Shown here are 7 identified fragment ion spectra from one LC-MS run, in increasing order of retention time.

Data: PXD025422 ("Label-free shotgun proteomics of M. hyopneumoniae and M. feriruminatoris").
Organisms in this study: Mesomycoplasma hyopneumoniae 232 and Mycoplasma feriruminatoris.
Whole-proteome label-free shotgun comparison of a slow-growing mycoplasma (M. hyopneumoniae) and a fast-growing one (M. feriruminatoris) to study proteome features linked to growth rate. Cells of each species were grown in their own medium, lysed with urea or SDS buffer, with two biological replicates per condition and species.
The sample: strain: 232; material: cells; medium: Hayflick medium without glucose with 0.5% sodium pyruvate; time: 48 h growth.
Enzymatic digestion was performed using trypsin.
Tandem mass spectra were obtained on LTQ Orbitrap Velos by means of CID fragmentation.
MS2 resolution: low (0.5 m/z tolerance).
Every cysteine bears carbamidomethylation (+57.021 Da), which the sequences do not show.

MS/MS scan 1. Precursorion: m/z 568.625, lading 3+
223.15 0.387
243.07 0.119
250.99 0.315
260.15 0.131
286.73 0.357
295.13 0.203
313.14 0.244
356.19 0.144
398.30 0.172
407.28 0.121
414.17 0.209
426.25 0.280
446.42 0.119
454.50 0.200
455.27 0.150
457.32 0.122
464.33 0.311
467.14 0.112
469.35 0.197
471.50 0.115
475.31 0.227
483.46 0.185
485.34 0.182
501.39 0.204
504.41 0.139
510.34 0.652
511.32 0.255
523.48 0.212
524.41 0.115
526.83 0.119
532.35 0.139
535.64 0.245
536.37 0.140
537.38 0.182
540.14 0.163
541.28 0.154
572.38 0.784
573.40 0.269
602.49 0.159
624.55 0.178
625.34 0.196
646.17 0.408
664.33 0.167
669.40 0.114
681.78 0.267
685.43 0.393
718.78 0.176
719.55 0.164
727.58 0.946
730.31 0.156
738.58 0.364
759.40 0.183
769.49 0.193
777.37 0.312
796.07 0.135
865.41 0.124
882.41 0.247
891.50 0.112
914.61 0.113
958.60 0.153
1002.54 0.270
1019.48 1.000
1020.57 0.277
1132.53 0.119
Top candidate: SYYSYLNQIPSQLK
Est. probability: 0.99
Chemical formula: C79H118N18O24 | Bond coverage: 10 of 13
Peaks accounted for:
223.15 0.387 a2
243.07 0.119 unassigned
250.99 0.315 b2
260.15 0.131 y2
286.73 0.357 y5(2+)
295.13 0.203 unassigned
313.14 0.244 unassigned
356.19 0.144 unassigned
398.30 0.172 unassigned
407.28 0.121 y7(2+)
414.17 0.209 b3
426.25 0.280 unassigned
446.42 0.119 b7(2+)
454.50 0.200 unassigned
455.27 0.150 unassigned
457.32 0.122 y4-H2O
464.33 0.311 y8(2+)
467.14 0.112 unassigned
469.35 0.197 unassigned
471.50 0.115 unassigned
475.31 0.227 y4
483.46 0.185 unassigned
485.34 0.182 unassigned
501.39 0.204 b8-H2O(2+) or b4
504.41 0.139 unassigned
510.34 0.652 b8(2+)
511.32 0.255 unassigned
523.48 0.212 unassigned
524.41 0.115 unassigned
526.83 0.119 unassigned
532.35 0.139 unassigned
535.64 0.245 unassigned
536.37 0.140 unassigned
537.38 0.182 unassigned
540.14 0.163 unassigned
541.28 0.154 unassigned
572.38 0.784 y5
573.40 0.269 y5 isotope
602.49 0.159 y10(2+)
624.55 0.178 unassigned
625.34 0.196 unassigned
646.17 0.408 y11(2+)
664.33 0.167 b5
669.40 0.114 unassigned
681.78 0.267 unassigned
685.43 0.393 y6
718.78 0.176 unassigned
719.55 0.164 unassigned
727.58 0.946 y12(2+)
730.31 0.156 unassigned
738.58 0.364 unassigned
759.40 0.183 unassigned
769.49 0.193 unassigned
777.37 0.312 b6
796.07 0.135 unassigned
865.41 0.124 unassigned
882.41 0.247 unassigned
891.50 0.112 b7
914.61 0.113 unassigned
958.60 0.153 unassigned
1002.54 0.270 unassigned
1019.48 1.000 b8
1020.57 0.277 b8 isotope
1132.53 0.119 b9

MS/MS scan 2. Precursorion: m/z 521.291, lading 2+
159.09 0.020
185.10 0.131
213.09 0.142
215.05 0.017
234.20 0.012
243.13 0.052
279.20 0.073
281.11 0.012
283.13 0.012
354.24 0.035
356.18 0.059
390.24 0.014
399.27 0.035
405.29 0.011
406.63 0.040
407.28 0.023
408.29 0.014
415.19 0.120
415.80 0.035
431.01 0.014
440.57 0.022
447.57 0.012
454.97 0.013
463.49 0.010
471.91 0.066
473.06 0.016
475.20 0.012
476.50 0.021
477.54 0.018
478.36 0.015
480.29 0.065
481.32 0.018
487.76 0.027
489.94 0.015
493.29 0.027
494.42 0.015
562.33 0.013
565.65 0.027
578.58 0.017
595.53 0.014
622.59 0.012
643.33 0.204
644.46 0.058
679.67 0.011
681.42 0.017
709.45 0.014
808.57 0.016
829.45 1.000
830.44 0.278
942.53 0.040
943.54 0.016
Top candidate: VLWYFVSK
Est. probability: 0.99
Chemical formula: C54H76N10O11 | Bond coverage: 4 of 7 | From protein: Uncharacterized protein (mhp005, Q602E5) | Organism: Mesomycoplasma hyopneumoniae
Peaks accounted for:
159.09 0.020 imm W
185.10 0.131 a2
213.09 0.142 b2
215.05 0.017 unassigned
234.20 0.012 unassigned
243.13 0.052 unassigned
279.20 0.073 unassigned
281.11 0.012 unassigned
283.13 0.012 unassigned
354.24 0.035 unassigned
356.18 0.059 unassigned
390.24 0.014 unassigned
399.27 0.035 b3
405.29 0.011 unassigned
406.63 0.040 unassigned
407.28 0.023 unassigned
408.29 0.014 unassigned
415.19 0.120 y6(2+)
415.80 0.035 unassigned
431.01 0.014 unassigned
440.57 0.022 unassigned
447.57 0.012 unassigned
454.97 0.013 unassigned
463.49 0.010 unassigned
471.91 0.066 y7(2+)
473.06 0.016 unassigned
475.20 0.012 unassigned
476.50 0.021 unassigned
477.54 0.018 unassigned
478.36 0.015 unassigned
480.29 0.065 y4
481.32 0.018 y4 isotope
487.76 0.027 unassigned
489.94 0.015 unassigned
493.29 0.027 unassigned
494.42 0.015 unassigned
562.33 0.013 unassigned
565.65 0.027 unassigned
578.58 0.017 unassigned
595.53 0.014 unassigned
622.59 0.012 unassigned
643.33 0.204 y5
644.46 0.058 y5 isotope
679.67 0.011 unassigned
681.42 0.017 unassigned
709.45 0.014 unassigned
808.57 0.016 unassigned
829.45 1.000 y6
830.44 0.278 y6 isotope
942.53 0.040 y7
943.54 0.016 y7 isotope

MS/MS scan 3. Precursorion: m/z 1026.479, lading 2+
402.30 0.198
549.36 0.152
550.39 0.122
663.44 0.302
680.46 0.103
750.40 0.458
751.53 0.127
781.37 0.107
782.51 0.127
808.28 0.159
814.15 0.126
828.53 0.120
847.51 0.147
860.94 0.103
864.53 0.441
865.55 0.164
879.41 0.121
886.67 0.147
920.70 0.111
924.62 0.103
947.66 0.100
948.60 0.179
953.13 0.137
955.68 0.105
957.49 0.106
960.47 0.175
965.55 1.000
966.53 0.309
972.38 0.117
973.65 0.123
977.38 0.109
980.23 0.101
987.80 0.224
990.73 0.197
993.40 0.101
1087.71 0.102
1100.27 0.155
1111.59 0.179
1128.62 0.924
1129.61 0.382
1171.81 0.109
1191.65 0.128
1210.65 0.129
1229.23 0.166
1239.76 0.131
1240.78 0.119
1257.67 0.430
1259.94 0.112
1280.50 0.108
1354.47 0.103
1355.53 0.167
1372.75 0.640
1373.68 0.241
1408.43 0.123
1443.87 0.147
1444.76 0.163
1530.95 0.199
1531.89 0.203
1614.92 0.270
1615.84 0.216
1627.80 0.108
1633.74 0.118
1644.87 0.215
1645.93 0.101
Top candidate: FFINSADEYTNSNFLNR
Est. probability: 0.99
Chemical formula: C92H130N24O30 | Bond coverage: 13 of 16 | From protein: Cell division protein (ftsZ, Q600P8) | Organism: Mesomycoplasma hyopneumoniae
Peaks accounted for:
402.30 0.198 y3
549.36 0.152 y4
550.39 0.122 unassigned
663.44 0.302 y5
680.46 0.103 b6
750.40 0.458 y6
751.53 0.127 y6 isotope
781.37 0.107 unassigned
782.51 0.127 unassigned
808.28 0.159 unassigned
814.15 0.126 unassigned
828.53 0.120 unassigned
847.51 0.147 y7-NH3
860.94 0.103 unassigned
864.53 0.441 y7
865.55 0.164 y7 isotope
879.41 0.121 y15(2+)
886.67 0.147 unassigned
920.70 0.111 unassigned
924.62 0.103 b8
947.66 0.100 unassigned
948.60 0.179 unassigned
953.13 0.137 y16(2+)
955.68 0.105 unassigned
957.49 0.106 unassigned
960.47 0.175 unassigned
965.55 1.000 y8
966.53 0.309 y8 isotope
972.38 0.117 unassigned
973.65 0.123 unassigned
977.38 0.109 unassigned
980.23 0.101 unassigned
987.80 0.224 unassigned
990.73 0.197 unassigned
993.40 0.101 unassigned
1087.71 0.102 unassigned
1100.27 0.155 unassigned
1111.59 0.179 y9-NH3
1128.62 0.924 y9
1129.61 0.382 y9 isotope
1171.81 0.109 unassigned
1191.65 0.128 unassigned
1210.65 0.129 unassigned
1229.23 0.166 unassigned
1239.76 0.131 unassigned
1240.78 0.119 unassigned
1257.67 0.430 y10
1259.94 0.112 unassigned
1280.50 0.108 unassigned
1354.47 0.103 unassigned
1355.53 0.167 unassigned
1372.75 0.640 y11
1373.68 0.241 y11 isotope
1408.43 0.123 unassigned
1443.87 0.147 y12
1444.76 0.163 y12 isotope
1530.95 0.199 unassigned
1531.89 0.203 unassigned
1614.92 0.270 unassigned
1615.84 0.216 unassigned
1627.80 0.108 y14-NH3
1633.74 0.118 b14-NH3
1644.87 0.215 y14
1645.93 0.101 y14 isotope

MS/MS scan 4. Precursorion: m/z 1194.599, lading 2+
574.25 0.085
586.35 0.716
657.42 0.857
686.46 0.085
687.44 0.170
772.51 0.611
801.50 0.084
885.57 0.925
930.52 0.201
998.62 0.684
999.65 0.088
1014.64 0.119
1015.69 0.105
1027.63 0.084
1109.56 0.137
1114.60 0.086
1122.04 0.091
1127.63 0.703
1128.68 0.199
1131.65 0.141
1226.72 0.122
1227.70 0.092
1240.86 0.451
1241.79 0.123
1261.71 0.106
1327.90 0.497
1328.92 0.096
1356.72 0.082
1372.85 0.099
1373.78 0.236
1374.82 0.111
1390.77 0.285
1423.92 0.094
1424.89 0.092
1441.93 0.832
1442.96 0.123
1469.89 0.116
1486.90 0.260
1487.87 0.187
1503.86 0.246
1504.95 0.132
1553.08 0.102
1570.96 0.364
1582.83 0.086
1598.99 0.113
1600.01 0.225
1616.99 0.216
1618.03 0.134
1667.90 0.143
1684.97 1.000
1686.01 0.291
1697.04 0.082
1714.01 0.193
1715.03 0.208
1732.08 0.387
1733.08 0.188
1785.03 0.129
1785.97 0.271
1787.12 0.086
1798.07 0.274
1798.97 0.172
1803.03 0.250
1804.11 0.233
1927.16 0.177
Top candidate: QGIYEINENSLEILDAPSASPK
Est. probability: 0.99
Chemical formula: C104H166N26O38 | Bond coverage: 13 of 21 | From protein: DUF1410 domain-containing protein (mhp446, Q600K9) | Organism: Mesomycoplasma hyopneumoniae
Peaks accounted for:
574.25 0.085 unassigned
586.35 0.716 y6
657.42 0.857 y7
686.46 0.085 b6-H2O
687.44 0.170 b6-NH3
772.51 0.611 y8
801.50 0.084 b7-NH3
885.57 0.925 y9
930.52 0.201 b8-NH3
998.62 0.684 y10
999.65 0.088 y10 isotope
1014.64 0.119 unassigned
1015.69 0.105 unassigned
1027.63 0.084 unassigned
1109.56 0.137 unassigned
1114.60 0.086 unassigned
1122.04 0.091 unassigned
1127.63 0.703 y11
1128.68 0.199 y11 isotope
1131.65 0.141 b10-NH3
1226.72 0.122 unassigned
1227.70 0.092 unassigned
1240.86 0.451 y12
1241.79 0.123 y12 isotope
1261.71 0.106 b11
1327.90 0.497 y13
1328.92 0.096 y13 isotope
1356.72 0.082 unassigned
1372.85 0.099 b12-H2O
1373.78 0.236 b12-NH3
1374.82 0.111 b12-NH3 isotope
1390.77 0.285 b12
1423.92 0.094 y14-H2O
1424.89 0.092 unassigned
1441.93 0.832 y14
1442.96 0.123 y14 isotope
1469.89 0.116 unassigned
1486.90 0.260 b13-NH3
1487.87 0.187 b13-NH3 isotope
1503.86 0.246 b13
1504.95 0.132 b13 isotope
1553.08 0.102 unassigned
1570.96 0.364 y15
1582.83 0.086 unassigned
1598.99 0.113 b14-H2O
1600.01 0.225 b14-NH3
1616.99 0.216 b14
1618.03 0.134 b14 isotope
1667.90 0.143 y16-NH3
1684.97 1.000 y16
1686.01 0.291 y16 isotope
1697.04 0.082 unassigned
1714.01 0.193 b15-H2O
1715.03 0.208 b15-H2O isotope
1732.08 0.387 b15
1733.08 0.188 b15 isotope
1785.03 0.129 b16-H2O
1785.97 0.271 b16-NH3
1787.12 0.086 b16-NH3 isotope
1798.07 0.274 y17
1798.97 0.172 y17 isotope
1803.03 0.250 b16
1804.11 0.233 b16 isotope
1927.16 0.177 y18

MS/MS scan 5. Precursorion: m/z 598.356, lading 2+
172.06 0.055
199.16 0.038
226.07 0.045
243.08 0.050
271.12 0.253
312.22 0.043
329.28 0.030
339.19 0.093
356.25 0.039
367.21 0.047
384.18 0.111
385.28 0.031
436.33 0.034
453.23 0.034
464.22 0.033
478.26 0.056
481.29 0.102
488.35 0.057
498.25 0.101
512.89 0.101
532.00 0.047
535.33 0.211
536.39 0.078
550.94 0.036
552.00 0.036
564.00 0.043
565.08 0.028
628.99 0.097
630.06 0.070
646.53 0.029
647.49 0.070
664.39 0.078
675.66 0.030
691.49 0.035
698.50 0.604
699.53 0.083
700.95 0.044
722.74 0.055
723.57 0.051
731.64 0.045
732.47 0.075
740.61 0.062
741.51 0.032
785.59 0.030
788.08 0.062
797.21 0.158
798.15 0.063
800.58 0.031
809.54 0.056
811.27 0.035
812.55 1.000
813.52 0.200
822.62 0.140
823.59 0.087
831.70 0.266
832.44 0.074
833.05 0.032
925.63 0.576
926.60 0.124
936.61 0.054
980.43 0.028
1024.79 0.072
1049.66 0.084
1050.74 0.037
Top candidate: GNVINPLDLLK
Est. probability: 0.99
Chemical formula: C54H94N14O16 | Bond coverage: 7 of 10 | From protein: Methionine--tRNA ligase (metG, Q600P5) | Organism: Mesomycoplasma hyopneumoniae
Peaks accounted for:
172.06 0.055 b2
199.16 0.038 unassigned
226.07 0.045 unassigned
243.08 0.050 unassigned
271.12 0.253 b3
312.22 0.043 unassigned
329.28 0.030 unassigned
339.19 0.093 unassigned
356.25 0.039 unassigned
367.21 0.047 b4-NH3
384.18 0.111 b4
385.28 0.031 b4 isotope
436.33 0.034 unassigned
453.23 0.034 unassigned
464.22 0.033 unassigned
478.26 0.056 unassigned
481.29 0.102 b5-NH3
488.35 0.057 y4
498.25 0.101 b5
512.89 0.101 y9(2+)
532.00 0.047 unassigned
535.33 0.211 unassigned
536.39 0.078 unassigned
550.94 0.036 unassigned
552.00 0.036 unassigned
564.00 0.043 unassigned
565.08 0.028 unassigned
628.99 0.097 unassigned
630.06 0.070 unassigned
646.53 0.029 unassigned
647.49 0.070 unassigned
664.39 0.078 unassigned
675.66 0.030 unassigned
691.49 0.035 b7-NH3
698.50 0.604 y6
699.53 0.083 y6 isotope
700.95 0.044 unassigned
722.74 0.055 unassigned
723.57 0.051 unassigned
731.64 0.045 unassigned
732.47 0.075 unassigned
740.61 0.062 unassigned
741.51 0.032 unassigned
785.59 0.030 unassigned
788.08 0.062 unassigned
797.21 0.158 unassigned
798.15 0.063 unassigned
800.58 0.031 unassigned
809.54 0.056 unassigned
811.27 0.035 unassigned
812.55 1.000 y7
813.52 0.200 y7 isotope
822.62 0.140 unassigned
823.59 0.087 unassigned
831.70 0.266 unassigned
832.44 0.074 unassigned
833.05 0.032 unassigned
925.63 0.576 y8
926.60 0.124 y8 isotope
936.61 0.054 b9
980.43 0.028 unassigned
1024.79 0.072 y9
1049.66 0.084 b10
1050.74 0.037 b10 isotope

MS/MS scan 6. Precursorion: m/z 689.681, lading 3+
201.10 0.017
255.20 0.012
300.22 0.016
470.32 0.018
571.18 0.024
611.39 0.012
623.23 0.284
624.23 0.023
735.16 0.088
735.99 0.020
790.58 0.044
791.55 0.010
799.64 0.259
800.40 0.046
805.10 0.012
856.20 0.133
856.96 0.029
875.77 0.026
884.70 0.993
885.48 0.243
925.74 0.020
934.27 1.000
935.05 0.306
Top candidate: SLVGLESTIDEIFDHTYK
Est. probability: 0.90
Chemical formula: C93H143N21O32 | Bond coverage: 5 of 17 | From protein: Pyruvate dehydrogenase E1 component subunit alpha (pdhA, Q601D7) | Organism: Mesomycoplasma hyopneumoniae
Peaks accounted for:
201.10 0.017 b2
255.20 0.012 unassigned
300.22 0.016 b3
470.32 0.018 b5
571.18 0.024 unassigned
611.39 0.012 unassigned
623.23 0.284 y16(3+)
624.23 0.023 unassigned
735.16 0.088 y12(2+)
735.99 0.020 unassigned
790.58 0.044 y13-H2O(2+)
791.55 0.010 unassigned
799.64 0.259 y13(2+)
800.40 0.046 unassigned
805.10 0.012 unassigned
856.20 0.133 y14(2+)
856.96 0.029 unassigned
875.77 0.026 unassigned
884.70 0.993 y15(2+)
885.48 0.243 unassigned
925.74 0.020 unassigned
934.27 1.000 y16(2+)
935.05 0.306 unassigned

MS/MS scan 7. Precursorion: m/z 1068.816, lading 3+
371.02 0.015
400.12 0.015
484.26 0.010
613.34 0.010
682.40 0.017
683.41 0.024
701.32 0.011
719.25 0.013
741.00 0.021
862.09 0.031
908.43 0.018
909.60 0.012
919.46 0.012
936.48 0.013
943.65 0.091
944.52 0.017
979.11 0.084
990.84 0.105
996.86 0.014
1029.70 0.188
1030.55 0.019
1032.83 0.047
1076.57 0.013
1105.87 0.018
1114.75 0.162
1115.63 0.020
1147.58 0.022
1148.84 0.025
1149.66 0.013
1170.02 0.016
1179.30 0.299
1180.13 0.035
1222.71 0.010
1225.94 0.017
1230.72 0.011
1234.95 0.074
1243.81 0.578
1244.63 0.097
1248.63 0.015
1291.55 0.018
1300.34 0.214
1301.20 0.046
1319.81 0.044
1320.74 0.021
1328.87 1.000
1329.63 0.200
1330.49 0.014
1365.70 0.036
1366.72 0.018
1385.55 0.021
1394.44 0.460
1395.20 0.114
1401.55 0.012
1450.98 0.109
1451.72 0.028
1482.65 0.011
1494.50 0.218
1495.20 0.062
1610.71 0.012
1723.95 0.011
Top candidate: GCSLMGLEEVATAYLEDWDRPEFMQEK
Est. probability: 0.99
Chemical formula: C139H210N34O47S3 | Bond coverage: 14 of 26 | From protein: NADH oxidase (NOxase) (nox, Q601A3) | Organism: Mesomycoplasma hyopneumoniae
Peaks accounted for:
371.02 0.015 unassigned
400.12 0.015 unassigned
484.26 0.010 unassigned
613.34 0.010 unassigned
682.40 0.017 unassigned
683.41 0.024 y10(2+)
701.32 0.011 unassigned
719.25 0.013 unassigned
741.00 0.021 y11(2+)
862.09 0.031 y13(2+)
908.43 0.018 unassigned
909.60 0.012 unassigned
919.46 0.012 unassigned
936.48 0.013 unassigned
943.65 0.091 y14(2+)
944.52 0.017 unassigned
979.11 0.084 y15(2+)
990.84 0.105 unassigned
996.86 0.014 unassigned
1029.70 0.188 y16(2+)
1030.55 0.019 unassigned
1032.83 0.047 unassigned
1076.57 0.013 unassigned
1105.87 0.018 unassigned
1114.75 0.162 y18(2+)
1115.63 0.020 unassigned
1147.58 0.022 b11
1148.84 0.025 unassigned
1149.66 0.013 unassigned
1170.02 0.016 unassigned
1179.30 0.299 y19(2+)
1180.13 0.035 unassigned
1222.71 0.010 unassigned
1225.94 0.017 unassigned
1230.72 0.011 unassigned
1234.95 0.074 unassigned
1243.81 0.578 y20(2+)
1244.63 0.097 unassigned
1248.63 0.015 unassigned
1291.55 0.018 unassigned
1300.34 0.214 y21(2+)
1301.20 0.046 unassigned
1319.81 0.044 unassigned
1320.74 0.021 unassigned
1328.87 1.000 y22(2+)
1329.63 0.200 unassigned
1330.49 0.014 unassigned
1365.70 0.036 y10
1366.72 0.018 y10 isotope
1385.55 0.021 unassigned
1394.44 0.460 y23(2+)
1395.20 0.114 unassigned
1401.55 0.012 unassigned
1450.98 0.109 y24(2+)
1451.72 0.028 unassigned
1482.65 0.011 unassigned
1494.50 0.218 y25(2+)
1495.20 0.062 unassigned
1610.71 0.012 unassigned
1723.95 0.011 unassigned